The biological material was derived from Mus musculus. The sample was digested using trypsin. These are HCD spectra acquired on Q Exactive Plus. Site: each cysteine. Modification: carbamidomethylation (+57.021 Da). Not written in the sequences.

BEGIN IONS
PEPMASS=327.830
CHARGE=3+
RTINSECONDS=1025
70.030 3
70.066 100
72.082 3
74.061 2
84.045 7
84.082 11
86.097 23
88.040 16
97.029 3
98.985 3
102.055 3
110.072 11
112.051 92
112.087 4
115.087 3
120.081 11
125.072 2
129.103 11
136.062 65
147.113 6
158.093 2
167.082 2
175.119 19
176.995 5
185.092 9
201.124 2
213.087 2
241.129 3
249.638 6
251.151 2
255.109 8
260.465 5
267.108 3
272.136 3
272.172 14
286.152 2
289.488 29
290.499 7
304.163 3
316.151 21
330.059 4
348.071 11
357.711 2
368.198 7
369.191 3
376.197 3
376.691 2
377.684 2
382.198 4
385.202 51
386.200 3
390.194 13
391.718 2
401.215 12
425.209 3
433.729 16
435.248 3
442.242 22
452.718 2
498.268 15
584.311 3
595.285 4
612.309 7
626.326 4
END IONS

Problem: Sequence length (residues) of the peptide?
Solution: Residues: 8.

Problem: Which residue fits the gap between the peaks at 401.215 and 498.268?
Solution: Measured gap 97.053 versus residue mass 97.053: a match to proline (P).

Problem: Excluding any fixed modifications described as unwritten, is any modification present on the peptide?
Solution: Negative.

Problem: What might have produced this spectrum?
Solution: DPDRPPER
Assignment confidence: high

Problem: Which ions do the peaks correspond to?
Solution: imm(P) = 70.07, imm(E-H2O) = 84.05, a1 = 88.04, imm(E) = 102.06, imm(R-NH3) = 112.09, y1-NH3 = 158.09, y1 = 175.12, a2 = 185.09, b2 = 213.09, y4(2+) = 249.64, y2-H2O = 286.15, y7(3+) = 289.49, y2 = 304.16, int(PDR) = 369.19, y6-H2O(2+) = 376.20, y6-NH3(2+) = 376.69, y6(2+) = 385.20, y3 = 401.22, y7(2+) = 433.73, y4 = 498.27